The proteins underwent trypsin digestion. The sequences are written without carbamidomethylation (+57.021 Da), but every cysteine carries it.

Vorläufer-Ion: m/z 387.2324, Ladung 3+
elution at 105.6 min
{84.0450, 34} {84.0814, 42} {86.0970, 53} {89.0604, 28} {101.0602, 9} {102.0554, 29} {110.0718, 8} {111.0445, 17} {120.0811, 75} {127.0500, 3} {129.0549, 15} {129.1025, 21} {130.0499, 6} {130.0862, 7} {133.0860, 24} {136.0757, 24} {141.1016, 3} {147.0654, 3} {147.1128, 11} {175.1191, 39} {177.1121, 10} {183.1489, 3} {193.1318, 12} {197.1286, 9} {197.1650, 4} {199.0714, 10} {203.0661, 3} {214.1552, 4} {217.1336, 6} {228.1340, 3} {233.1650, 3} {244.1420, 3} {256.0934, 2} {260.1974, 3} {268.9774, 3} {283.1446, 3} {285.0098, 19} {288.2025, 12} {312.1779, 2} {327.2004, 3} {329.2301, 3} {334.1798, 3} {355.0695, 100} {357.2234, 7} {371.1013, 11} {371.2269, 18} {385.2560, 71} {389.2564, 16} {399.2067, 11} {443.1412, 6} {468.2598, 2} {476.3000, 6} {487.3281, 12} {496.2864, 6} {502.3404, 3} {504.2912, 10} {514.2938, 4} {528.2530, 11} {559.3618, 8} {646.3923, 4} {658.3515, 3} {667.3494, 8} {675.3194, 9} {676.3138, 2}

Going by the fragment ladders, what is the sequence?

The 3+ precursor at m/z 387.2324 corresponds to a neutral mass of 1158.675 Da.

y ions: C-terminus first, starting mass water plus a proton (19.018):
y1 175.1191: +156.1013 = R
y2 288.2025: +113.0834 = L/I
y3 385.2560: +97.0535 = P
y4 514.2938: +129.0378 = E
y6 658.3515: +144.0577 = maybe G + S; order not shown
Subtracting the last y ion from MH+: 501.33 = an unread stretch

b series, N-terminal end first, starting from the mass of a proton (1.007):
b(n) 389.2564: +388.2491 = an unread stretch
b(n) 502.3404: +113.0840 = L/I
b(n) 559.3618: +57.0214 = G
b(n) 646.3923: +87.0305 = S

That gives {388.2491}LGSEPLR; these steps do not settle the rest. Leu and Ile weigh the same, so both are written L.

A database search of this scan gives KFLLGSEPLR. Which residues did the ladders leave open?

- KFL: calculated 388.247, observed 388.2491
Total: 1158.676 Da calculated, 1158.675 Da from the precursor.

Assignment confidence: secure, 99%
What each peak is: 84.0450 [Imm-E-H2O], 84.0814 [Imm-K-NH3], 86.0970 [Imm-L/I], 102.0554 [Imm-E], 120.0811 [Imm-F], 175.1191 [y1], 193.1318 [y3++], 288.2025 [y2], 371.2269 [internal-LLGS], 385.2560 [y3], 389.2564 [b3], 496.2864 [y4-H2O], 502.3404 [b4], 514.2938 [y4], 559.3618 [b5], 646.3923 [b6], 658.3515 [y6]